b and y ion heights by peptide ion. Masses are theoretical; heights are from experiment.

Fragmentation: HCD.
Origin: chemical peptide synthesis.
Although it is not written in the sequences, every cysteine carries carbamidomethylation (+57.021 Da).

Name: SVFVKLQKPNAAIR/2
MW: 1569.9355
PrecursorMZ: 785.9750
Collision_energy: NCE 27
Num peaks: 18
175.119 15 y1
187.108 13 b2
334.176 78 b3
433.245 31 b4
561.340 6 b5
569.856 43 y10^2
619.391 33 y11^2
641.373 85 y6
642.377 11 b12^2
674.424 33 b6
692.925 48 y12^2
769.468 46 y7
802.482 24 b7
897.526 70 y8
930.577 17 b8
1010.611 100 y9
1138.705 43 y10
1237.774 9 y11

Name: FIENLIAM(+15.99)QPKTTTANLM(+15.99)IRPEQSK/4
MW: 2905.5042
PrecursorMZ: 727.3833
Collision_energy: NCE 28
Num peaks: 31
147.113 11 y1
234.145 6 y2
261.160 51 b2
362.203 6 y3
390.202 12 b3
504.245 12 b4
588.299 9 y5
610.996 5 y16^3
616.327 3 y10^2
617.329 17 b5
702.369 3 y12^2
702.694 14 y18^3
726.373 77 y19^3
744.400 5 y6
764.068 100 y20^3
801.763 26 y21^3
803.417 11 y14^2
839.777 42 y22^3
857.484 3 y7
867.464 5 y15^2
882.791 89 y23^3
915.991 34 y16^2
920.486 14 y24^3
920.807 5 b24^3
980.020 3 y17^2
1004.519 5 y8
1025.521 3 b18^2
1053.538 8 y18^2
1082.063 3 b19^2
1089.056 20 y19^2
1145.598 9 y20^2

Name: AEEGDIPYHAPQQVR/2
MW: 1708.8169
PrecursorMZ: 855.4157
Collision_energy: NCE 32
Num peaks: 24
175.119 7 y1
201.087 13 b2
330.130 5 b3
402.246 2 y3
418.230 14 y7^2
499.762 4 y8^2
502.178 26 b5
548.288 36 y9^2
604.830 19 y10^2
615.262 7 b6
627.357 44 y5
690.855 6 y12^2
698.394 34 y6
755.376 8 y13^2
835.453 21 y7
998.517 10 y8
1012.437 6 b9
1083.474 7 b10
1095.569 100 y9
1208.653 4 y10
1323.680 2 y11
1380.702 3 y12
1436.644 1 b13
1509.745 1 y13

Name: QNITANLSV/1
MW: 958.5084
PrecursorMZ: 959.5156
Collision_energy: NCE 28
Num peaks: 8
243.109 94 b2
356.193 100 b3
457.241 43 b4
528.278 71 b5
604.330 17 y6
642.321 91 b6
755.405 94 b7
842.437 37 b8

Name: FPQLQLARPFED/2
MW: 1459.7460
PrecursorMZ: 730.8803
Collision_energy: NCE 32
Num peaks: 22
134.045 3 y1
245.128 48 b2
263.087 5 y2
373.187 44 b3
410.156 4 y3
477.780 4 b8^2
486.271 23 b4
507.209 37 y4
526.306 5 b9^2
608.820 3 y10^2
614.330 14 b5
657.346 97 y11^2
663.310 34 y5
727.414 4 b6
734.347 67 y6
798.451 3 b7
847.431 72 y7
954.552 20 b8
975.489 86 y8
1088.573 100 y9
1216.632 52 y10
1313.685 8 y11

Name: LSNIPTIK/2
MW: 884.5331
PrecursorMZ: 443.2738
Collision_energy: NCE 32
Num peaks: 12
147.113 22 y1
201.123 19 b2
260.197 16 y2
315.166 14 b3
361.245 6 y3
386.732 3 y7^2
428.250 1 b4
458.297 100 y4
571.381 11 y5
626.351 2 b6
685.424 20 y6
772.456 42 y7